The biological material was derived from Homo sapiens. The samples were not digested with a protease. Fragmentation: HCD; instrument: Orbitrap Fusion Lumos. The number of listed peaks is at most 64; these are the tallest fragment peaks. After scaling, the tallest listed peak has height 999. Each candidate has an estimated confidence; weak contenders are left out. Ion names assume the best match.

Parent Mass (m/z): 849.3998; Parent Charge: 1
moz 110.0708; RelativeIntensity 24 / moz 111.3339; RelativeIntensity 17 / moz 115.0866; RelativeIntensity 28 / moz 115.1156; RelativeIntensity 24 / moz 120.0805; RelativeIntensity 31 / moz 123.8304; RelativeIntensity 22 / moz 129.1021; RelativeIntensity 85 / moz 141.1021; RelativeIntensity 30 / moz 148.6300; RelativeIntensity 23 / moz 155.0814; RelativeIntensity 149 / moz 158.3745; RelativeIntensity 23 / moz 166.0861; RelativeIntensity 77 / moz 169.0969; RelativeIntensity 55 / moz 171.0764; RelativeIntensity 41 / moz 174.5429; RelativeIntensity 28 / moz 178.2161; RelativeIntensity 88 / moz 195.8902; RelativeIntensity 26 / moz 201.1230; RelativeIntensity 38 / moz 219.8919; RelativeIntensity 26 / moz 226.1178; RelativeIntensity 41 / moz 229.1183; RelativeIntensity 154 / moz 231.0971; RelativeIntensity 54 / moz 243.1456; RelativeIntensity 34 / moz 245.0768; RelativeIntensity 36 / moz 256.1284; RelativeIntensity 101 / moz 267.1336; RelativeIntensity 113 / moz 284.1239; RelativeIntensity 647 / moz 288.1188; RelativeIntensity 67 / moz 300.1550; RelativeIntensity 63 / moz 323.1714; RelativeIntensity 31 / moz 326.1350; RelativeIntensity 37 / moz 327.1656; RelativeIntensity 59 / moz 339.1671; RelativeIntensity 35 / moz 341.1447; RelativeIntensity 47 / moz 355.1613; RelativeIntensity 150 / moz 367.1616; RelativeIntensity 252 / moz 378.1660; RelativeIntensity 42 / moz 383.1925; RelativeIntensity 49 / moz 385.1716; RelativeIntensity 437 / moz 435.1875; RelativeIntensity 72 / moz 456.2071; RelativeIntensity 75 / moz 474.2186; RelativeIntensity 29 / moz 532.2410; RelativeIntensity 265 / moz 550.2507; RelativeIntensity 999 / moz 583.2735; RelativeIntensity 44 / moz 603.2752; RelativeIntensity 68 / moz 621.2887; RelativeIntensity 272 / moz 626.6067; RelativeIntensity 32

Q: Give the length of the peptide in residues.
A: It has 8 residues.

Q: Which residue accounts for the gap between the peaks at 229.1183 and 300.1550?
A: Gap: 71.0367 | Match: alanine (A) | Residue mass: 71.0371

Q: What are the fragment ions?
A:
- y_1, 166.0861
- y_2, 267.1336
- y_5, 550.2507
- y_6, 621.2887
- b_2, 229.1183
- b_3, 300.1550
- b_6, 583.2735
- y_3-18, 378.1660
- y_4-18, 435.1875
- y_5-18, 532.2410
- y_6-18, 603.2752
- a_2, 201.1230
- int AP-28, 141.1021
- int PG, 155.0814
- int AP, 169.0969
- int APG, 226.1178
- int ET, 231.0971
- int PGE, 284.1239
- int GET, 288.1188
- int EAPG, 355.1613
- int PGET, 385.1716
- imm F, 120.0805

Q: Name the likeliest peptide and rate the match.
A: VEAPGETF [0.99]